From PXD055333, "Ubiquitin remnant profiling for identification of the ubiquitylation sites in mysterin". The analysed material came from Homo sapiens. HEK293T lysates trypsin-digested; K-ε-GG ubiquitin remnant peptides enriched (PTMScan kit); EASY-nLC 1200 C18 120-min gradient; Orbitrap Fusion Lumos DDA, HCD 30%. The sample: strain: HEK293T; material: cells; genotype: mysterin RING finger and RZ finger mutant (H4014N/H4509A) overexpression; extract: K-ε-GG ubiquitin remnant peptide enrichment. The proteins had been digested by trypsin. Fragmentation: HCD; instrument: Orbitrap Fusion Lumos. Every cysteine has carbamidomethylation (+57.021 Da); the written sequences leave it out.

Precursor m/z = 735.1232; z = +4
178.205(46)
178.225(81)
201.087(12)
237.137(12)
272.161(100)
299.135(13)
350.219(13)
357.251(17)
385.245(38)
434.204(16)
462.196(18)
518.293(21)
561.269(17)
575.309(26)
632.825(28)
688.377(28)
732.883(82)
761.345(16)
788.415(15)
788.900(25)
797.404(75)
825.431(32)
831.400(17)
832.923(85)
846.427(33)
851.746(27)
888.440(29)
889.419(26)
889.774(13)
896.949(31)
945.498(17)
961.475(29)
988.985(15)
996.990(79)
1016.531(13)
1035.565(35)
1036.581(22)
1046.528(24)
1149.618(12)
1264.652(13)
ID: TGLIPSNYVAEQAESIDNPLHEAAK(gg)R
Certainty: 0.99
Other candidates: nothing close
Modified residues: a diglycine remnant of ubiquitin on K25 | Chemical formula: C126H201N37O44 | Monoisotopic mass: 2936.4628 Da | Matched intensity: 77% | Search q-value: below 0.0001 | Source protein: Osteoclast-stimulating factor 1 (OSTF1, Q92882)
Peak annotations:
| m/z | ion |
|---|---|
| 688.377 | y5+ |
| 825.431 | y6+ |
| 1035.565 | y8+ |
| 518.293 | y8++ |
| 1149.618 | y9+ |
| 575.309 | y9++ |
| 1264.652 | y10+ |
| 632.825 | y10++ |
| 732.883 | y12++ |
| 797.404 | y13++ |
| 832.923 | y14++ |
| 896.949 | y15++ |
| 961.475 | y16++ |
| 996.990 | y17++ |
| 1046.528 | y18++ |
| 851.746 | y22+++ |
| 272.161 | b3+ |
| 385.245 | b4+ |
| 846.427 | b8+ |
| 945.498 | b9+ |
| 1016.531 | b10+ |
| 788.900 | y13-NH3++ |
| 888.440 | y15-NH3++ |
| 357.251 | a4+ |
| 201.087 | AE internal |
| 299.135 | PSN internal |
| 462.196 | PSNY internal |
| 561.269 | PSNYV internal |